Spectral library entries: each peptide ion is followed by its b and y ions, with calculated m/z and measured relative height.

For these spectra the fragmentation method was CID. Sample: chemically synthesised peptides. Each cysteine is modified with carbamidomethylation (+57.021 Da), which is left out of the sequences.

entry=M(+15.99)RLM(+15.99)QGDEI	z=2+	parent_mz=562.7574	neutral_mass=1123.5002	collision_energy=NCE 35
# mz, Abund, Annotation
261.145, 24, y_2
304.144, 42, b_2
346.665, 3, b_5++
375.175, 6, b_6++
376.171, 12, y_3
417.228, 51, b_3
432.689, 180, b_7++
433.193, 180, y_4
489.240, 32, y_8++
497.210, 999, b_8++
692.322, 102, b_5
708.287, 29, y_6
749.343, 39, b_6
821.371, 39, y_7
864.370, 152, b_7
977.472, 1, y_8
993.413, 90, b_8

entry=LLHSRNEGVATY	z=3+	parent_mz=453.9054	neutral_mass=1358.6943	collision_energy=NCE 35
# mz, Abund, Annotation
182.081, 136, y_1
226.137, 1, b_4++
227.175, 9, b_2
283.129, 41, y_2
304.187, 2, b_5++
354.166, 8, y_3
361.209, 14, b_6++
364.234, 7, b_3
425.730, 9, b_7++
454.241, 3, b_8++
455.225, 1, y_8++
503.775, 41, b_9++
510.256, 1, y_5
539.294, 200, b_10++
567.270, 8, y_10++
589.817, 999, b_11++
607.367, 1, b_5
639.298, 1, y_6
721.410, 2, b_6
753.341, 1, y_7
850.453, 1, b_7
907.474, 1, b_8
1006.543, 1, b_9
1077.580, 1, b_10

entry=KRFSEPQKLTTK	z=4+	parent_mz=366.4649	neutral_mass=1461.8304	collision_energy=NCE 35
# mz, Abund, Annotation
143.105, 3, b_2++
147.113, 40, y_1
173.773, 1, b_4+++
175.108, 5, y_3++
197.467, 7, y_5+++
216.787, 13, b_5+++
231.650, 140, y_4++
240.153, 23, y_6+++
248.160, 38, y_2
249.138, 7, b_6+++
260.156, 8, b_4++
272.504, 167, y_7+++
285.203, 5, b_2
291.824, 4, b_7+++
295.697, 33, y_5++
315.519, 16, y_8+++
324.677, 73, b_5++
344.529, 36, y_9+++
349.208, 271, y_3
372.217, 8, b_9+++
373.203, 64, b_6++
393.552, 45, y_10+++
408.253, 999, y_7++
432.272, 6, b_3
437.233, 67, b_7++
445.586, 265, y_11+++
462.292, 212, y_4
472.774, 15, y_8++
501.280, 101, b_8++
516.290, 29, y_9++
519.304, 2, b_4
557.822, 8, b_9++
589.824, 16, y_10++
590.387, 77, y_5
608.346, 5, b_10++
648.346, 14, b_5
718.446, 8, y_6
745.399, 2, b_6
815.499, 3, y_7
873.458, 3, b_7

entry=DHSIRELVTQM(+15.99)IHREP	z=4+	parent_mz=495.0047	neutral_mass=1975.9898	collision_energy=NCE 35
# mz, Abund, Annotation
180.096, 6, y_4+++
201.111, 23, y_3++
217.791, 9, y_5+++
227.108, 12, b_4++
245.113, 9, y_2
253.093, 205, b_2
269.640, 65, y_4++
305.159, 19, b_5++
309.489, 3, y_7+++
317.507, 4, b_8+++
326.182, 29, y_5++
340.125, 23, b_3
343.171, 8, y_8+++
351.189, 10, b_9+++
369.680, 73, b_6++
376.194, 6, y_9+++
393.875, 8, b_10+++
399.700, 40, y_6++
401.214, 105, y_3
413.889, 24, y_10+++
426.222, 66, b_7++
442.887, 54, b_11+++
453.209, 39, b_4
456.903, 205, y_11+++
463.729, 99, y_7++
475.756, 273, b_8++
480.582, 125, b_12+++
508.937, 18, y_12+++
514.253, 84, y_8++
526.268, 66, b_13+++
526.280, 66, b_9++
538.273, 226, y_4
546.631, 103, y_13+++
563.787, 101, y_9++
575.642, 999, y_14+++
578.302, 46, b_14+++
590.309, 119, b_10++
620.329, 163, y_10++
621.316, 144, b_15+++
621.328, 144, y_15+++
651.357, 60, y_5
663.827, 48, b_11++
684.851, 102, y_11++
720.369, 11, b_12++
738.353, 12, b_6
798.393, 26, y_6
851.437, 6, b_7
866.949, 1, b_14++
926.451, 3, y_7
950.505, 9, b_8
1027.499, 2, y_8
1051.553, 6, b_9

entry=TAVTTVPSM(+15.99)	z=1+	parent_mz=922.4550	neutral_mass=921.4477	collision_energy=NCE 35
# mz, Abund, Annotation
272.160, 9, b_3
350.138, 999, y_3
373.208, 20, b_4
449.206, 76, y_4
474.256, 59, b_5
550.254, 42, y_5
573.324, 575, b_6
651.302, 58, y_6
670.377, 9, b_7
750.370, 30, y_7
757.409, 121, b_8

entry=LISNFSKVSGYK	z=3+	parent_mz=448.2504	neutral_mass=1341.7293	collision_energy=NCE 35
# mz, Abund, Annotation
147.113, 1, y_1
184.102, 1, y_3++
227.175, 73, b_2
277.153, 1, y_5++
310.176, 1, y_2
314.207, 2, b_3
341.200, 2, y_6++
367.198, 4, y_3
384.716, 2, y_7++
395.727, 2, b_7++
428.250, 1, b_4
454.230, 6, y_4
458.250, 4, y_8++
488.777, 1, b_9++
515.272, 6, y_9++
517.287, 1, b_10++
553.298, 6, y_5
558.788, 999, y_10++
575.319, 2, b_5
598.819, 1, b_11++
615.330, 72, y_11++
662.351, 1, b_6
681.393, 1, y_6
768.425, 2, y_7
790.446, 1, b_7
889.514, 1, b_8
915.493, 1, y_8
976.546, 1, b_9
1029.536, 1, y_9
1033.568, 1, b_10

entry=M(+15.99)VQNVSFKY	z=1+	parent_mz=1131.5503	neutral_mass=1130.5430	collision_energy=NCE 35
# mz, Abund, Annotation
375.170, 74, b_3
457.245, 36, y_3
489.213, 194, b_4
544.277, 334, y_4
588.281, 999, b_5
643.345, 185, y_5
675.313, 245, b_6
757.388, 336, y_6
822.381, 566, b_7
885.446, 250, y_7
950.476, 186, b_8
984.515, 34, y_8

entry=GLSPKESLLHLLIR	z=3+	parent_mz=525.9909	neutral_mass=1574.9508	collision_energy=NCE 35
# mz, Abund, Annotation
171.113, 50, b_2
175.119, 66, y_1
201.147, 48, y_3++
242.150, 23, b_5++
258.145, 85, b_3
288.203, 72, y_2
306.671, 11, b_6++
326.219, 506, y_5++
350.187, 9, b_7++
355.198, 29, b_4
382.761, 114, y_6++
401.287, 415, y_3
406.729, 28, b_8++
439.303, 41, y_7++
463.271, 202, b_9++
482.819, 155, y_8++
483.293, 133, b_5
514.371, 999, y_4
531.801, 88, b_10++
547.340, 100, y_9++
588.343, 153, b_11++
611.388, 162, y_10++
612.335, 107, b_6
651.430, 435, y_5
659.914, 983, y_11++
699.367, 38, b_7
701.427, 43, b_13++
703.430, 611, y_12++
759.972, 36, y_13++
764.514, 59, y_6
812.451, 142, b_8
877.598, 21, y_7
925.535, 232, b_9
964.630, 28, y_8
1062.594, 4, b_10
1093.673, 24, y_9
1221.768, 3, y_10